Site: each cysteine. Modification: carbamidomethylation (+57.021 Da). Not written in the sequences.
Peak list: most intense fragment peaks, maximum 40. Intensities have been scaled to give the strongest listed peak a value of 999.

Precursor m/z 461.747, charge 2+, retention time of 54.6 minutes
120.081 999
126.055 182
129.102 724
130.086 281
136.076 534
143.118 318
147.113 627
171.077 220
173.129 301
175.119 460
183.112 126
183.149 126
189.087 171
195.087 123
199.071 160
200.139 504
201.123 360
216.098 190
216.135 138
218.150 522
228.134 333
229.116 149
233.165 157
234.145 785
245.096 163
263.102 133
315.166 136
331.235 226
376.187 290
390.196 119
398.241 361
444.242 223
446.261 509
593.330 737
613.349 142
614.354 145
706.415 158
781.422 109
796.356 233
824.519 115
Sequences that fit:
#1 ESIFDLAK	0.99
Mods: none
Molecular formula: C42H67N9O14
Calculated monoisotopic mass: 921.4807 Da
Share of listed intensity explained: 51%
Cleavages seen: 6 of 7
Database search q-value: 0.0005
Order not shown by the fragments: E1-S2
Peak annotations:
120.081 999 F immonium
126.055 182 ?
129.102 724 y1-H2O
130.086 281 y1-NH3
136.076 534 ?
143.118 318 ?
147.113 627 y1
171.077 220 ?
173.129 301 ?
175.119 460 ?
183.112 126 ?
183.149 126 ?
189.087 171 a2
195.087 123 ?
199.071 160 b2-H2O
200.139 504 y2-H2O
201.123 360 y2-NH3
216.098 190 ?
216.135 138 ?
218.150 522 y2
228.134 333 ?
229.116 149 ?
233.165 157 ?
234.145 785 ?
245.096 163 ?
263.102 133 ?
315.166 136 ?
331.235 226 y3
376.187 290 IFD internal
390.196 119 ?
398.241 361 ?
444.242 223 ?
446.261 509 y4
593.330 737 y5
613.349 142 ?
614.354 145 ?
706.415 158 y6
781.422 109 ?
796.356 233 ?
824.519 115 ?

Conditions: Sample conditions: organism: Metallosphaera javensis; material: whole cells; treatment: none (host monoculture). Protease for the digest: trypsin. Fragmentation: HCD; instrument: Orbitrap Exploris 480.